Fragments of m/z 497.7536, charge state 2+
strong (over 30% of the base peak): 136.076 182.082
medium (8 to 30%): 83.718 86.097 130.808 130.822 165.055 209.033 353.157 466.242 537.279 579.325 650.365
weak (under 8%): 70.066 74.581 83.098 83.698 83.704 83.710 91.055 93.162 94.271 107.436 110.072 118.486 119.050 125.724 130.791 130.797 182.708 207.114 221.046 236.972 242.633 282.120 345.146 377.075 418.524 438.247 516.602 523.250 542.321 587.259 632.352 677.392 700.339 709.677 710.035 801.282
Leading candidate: SGHAIIAYY
Confidence: confident, 99%
Runners-up: -
Mods: none
Monoisotopic mass: 993.4920 Da
Cleavages seen: 6 of 8
From protein: ATP-dependent zinc metalloprotease YME1L1 (YME1L1, Q96TA2)
Observed mass: 993.493 Da
Order taken from the database: S1-H3
Marked peaks:
L/I immonium 86.097
H immonium 110.072
Y immonium 136.076
y1 182.082
b3 282.120
y2 345.146
b4 353.157
a5 438.247
b5 466.242
b6 579.325
b7-H2O 632.352
b7 650.365

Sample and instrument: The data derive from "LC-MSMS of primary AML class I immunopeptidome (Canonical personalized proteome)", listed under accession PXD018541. Sample source (organism): Homo sapiens. Experimental condition: material: leukemic blasts; clinical group: acute myeloid leukemia; extract: MHC class I peptides. The peptides were measured without protease digestion. Mass spectrometer used: Q Exactive HF.